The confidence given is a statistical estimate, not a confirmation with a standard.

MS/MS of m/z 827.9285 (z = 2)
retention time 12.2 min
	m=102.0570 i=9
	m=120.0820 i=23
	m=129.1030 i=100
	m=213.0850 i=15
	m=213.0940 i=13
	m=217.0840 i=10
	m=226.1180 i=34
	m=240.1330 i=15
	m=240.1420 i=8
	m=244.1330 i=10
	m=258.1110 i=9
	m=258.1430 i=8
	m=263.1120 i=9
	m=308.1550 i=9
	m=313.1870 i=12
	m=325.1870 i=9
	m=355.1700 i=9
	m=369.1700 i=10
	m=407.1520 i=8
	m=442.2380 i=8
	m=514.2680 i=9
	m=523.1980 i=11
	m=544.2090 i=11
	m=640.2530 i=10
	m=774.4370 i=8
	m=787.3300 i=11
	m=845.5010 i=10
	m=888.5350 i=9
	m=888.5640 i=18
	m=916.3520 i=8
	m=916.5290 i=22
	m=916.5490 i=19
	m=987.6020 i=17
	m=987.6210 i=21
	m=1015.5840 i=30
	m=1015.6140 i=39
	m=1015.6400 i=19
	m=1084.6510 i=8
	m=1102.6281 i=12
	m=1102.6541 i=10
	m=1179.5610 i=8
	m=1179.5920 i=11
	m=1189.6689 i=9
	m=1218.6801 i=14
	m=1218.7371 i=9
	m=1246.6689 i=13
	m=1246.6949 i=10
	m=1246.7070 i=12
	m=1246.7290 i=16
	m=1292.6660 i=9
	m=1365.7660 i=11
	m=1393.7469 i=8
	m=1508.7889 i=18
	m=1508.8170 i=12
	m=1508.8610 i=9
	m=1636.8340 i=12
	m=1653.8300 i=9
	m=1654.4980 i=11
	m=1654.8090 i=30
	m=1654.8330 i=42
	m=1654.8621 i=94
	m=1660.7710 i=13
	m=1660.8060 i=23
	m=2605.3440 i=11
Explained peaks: 120.0820 imm. F, 640.2530 y7, 845.5010 b8, 916.5290 b9, 1015.6140 b10, 1102.6281 b11, 1179.5610 y13, 1189.6689 b12, 1246.6949 b13, 1292.6660 y14, 1365.7660 a14, 1393.7469 b14, 1508.7889 b15, 1654.8621 precursor
Best hit: FSKLARAAAVSSGFDGA, almost certain
Formula: C73H115N21O23 | Theoretical neutral mass: 1653.8475 Da | Precursor error: -3.0 ppm | Bond coverage: 10 of 16 | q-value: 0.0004 | Protein match: Agrin (AGRN, O00468) | Protein positions: 1775-1791 | Taxon: Homo sapiens | Neutral mass: 1653.842 Da

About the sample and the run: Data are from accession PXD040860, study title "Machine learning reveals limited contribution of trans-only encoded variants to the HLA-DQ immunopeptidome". The material is from Homo sapiens. Sample conditions: run type: fraction series; strain: IHW09090; material: HLA-homozygous B lymphoblastoid cells; medium: RPMI with 15% fetal bovine serum and sodium pyruvate; extract: HLA-DQ-bound peptides (SPVL3 antibody affinity eluate); fraction: RP-HPLC fraction 20. Enzyme field: none; sample not digested. Run on TripleTOF 5600.